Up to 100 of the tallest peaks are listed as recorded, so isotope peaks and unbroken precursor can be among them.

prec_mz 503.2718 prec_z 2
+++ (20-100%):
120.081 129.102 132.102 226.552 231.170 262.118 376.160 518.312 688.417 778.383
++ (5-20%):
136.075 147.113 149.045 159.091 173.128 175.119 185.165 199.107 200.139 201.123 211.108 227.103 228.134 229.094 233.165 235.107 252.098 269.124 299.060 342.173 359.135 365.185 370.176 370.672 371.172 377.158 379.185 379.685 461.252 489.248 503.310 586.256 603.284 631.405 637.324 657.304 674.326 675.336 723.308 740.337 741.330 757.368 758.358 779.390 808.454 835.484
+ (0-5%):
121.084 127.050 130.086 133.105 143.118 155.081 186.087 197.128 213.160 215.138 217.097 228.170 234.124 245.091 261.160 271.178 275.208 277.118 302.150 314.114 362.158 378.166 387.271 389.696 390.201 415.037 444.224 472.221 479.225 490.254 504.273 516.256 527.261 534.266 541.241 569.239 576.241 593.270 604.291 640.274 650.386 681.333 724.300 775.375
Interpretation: FNNLNATVL
Confidence: 99%
Modified residues: none
Calculated mass: 1004.5291 Da
Error: -0.0 ppm
Backbone bonds with an ion: 7 of 8
Protein match: Peroxiredoxin (Ferpe_0763, H9UBI7)
Protein positions: 57-65
Species: Fervidobacterium pennivorans
Cleavage: one end was not made by the enzyme
Stretches of unproven order: F1-N2
Ions assigned:
120.08 immonium F
132.10 y1
376.16 b3
262.12 b2
231.17 y2
489.25 b4
603.28 b5
674.33 b6
758.36 b7-NH3
461.25 a4
657.30 b6-NH3
757.37 b7-H2O
586.26 b5-NH3
359.14 b3-NH3
245.09 b2-NH3
775.38 b7
121.08 immonium F iso1
234.12 a2
604.29 b5 iso1
472.22 b4-NH3
213.16 y2-H2O
133.11 y1 iso1
490.25 b4 iso1

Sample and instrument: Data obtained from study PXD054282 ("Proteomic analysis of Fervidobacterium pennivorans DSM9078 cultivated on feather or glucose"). Sample: Fervidobacterium pennivorans DSM 9078. Sample details: strain: DSM 9078; genome: CP003260. The protease here was trypsin. Spectra were acquired on Orbitrap Exploris 480.